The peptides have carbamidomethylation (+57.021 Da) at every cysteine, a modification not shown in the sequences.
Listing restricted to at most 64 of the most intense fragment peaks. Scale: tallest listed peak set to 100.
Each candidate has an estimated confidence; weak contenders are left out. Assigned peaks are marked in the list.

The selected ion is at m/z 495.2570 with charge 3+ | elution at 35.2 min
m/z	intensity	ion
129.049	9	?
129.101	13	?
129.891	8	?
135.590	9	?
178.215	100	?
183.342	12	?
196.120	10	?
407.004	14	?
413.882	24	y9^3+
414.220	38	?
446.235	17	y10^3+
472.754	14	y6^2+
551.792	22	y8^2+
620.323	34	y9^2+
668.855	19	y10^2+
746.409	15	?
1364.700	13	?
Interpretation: FPHSAHQK(gg)YVR (fairly confident, 90%)
Modified residues: a diglycine remnant of ubiquitin on K8 | Monoisotopic mass: 1482.7480 Da | Precursor error: +0.8 ppm | Matched intensity: 35% | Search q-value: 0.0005 | Source protein: Large ribosomal subunit protein eL14 (RPL14, P50914) | Location: 64-74 | Species: Homo sapiens | Measured neutral mass: 1482.749 Da | Order taken from the database: S4-A5, H6-R11

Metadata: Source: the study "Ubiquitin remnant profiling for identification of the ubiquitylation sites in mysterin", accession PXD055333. The origin of the sample is Homo sapiens. Sample details: strain: HEK293T; material: cells; genotype: mysterin wild type overexpression; extract: K-ε-GG ubiquitin remnant peptide enrichment. Protein cleavage by trypsin. Recorded with HCD fragmentation (instrument: Orbitrap Fusion Lumos).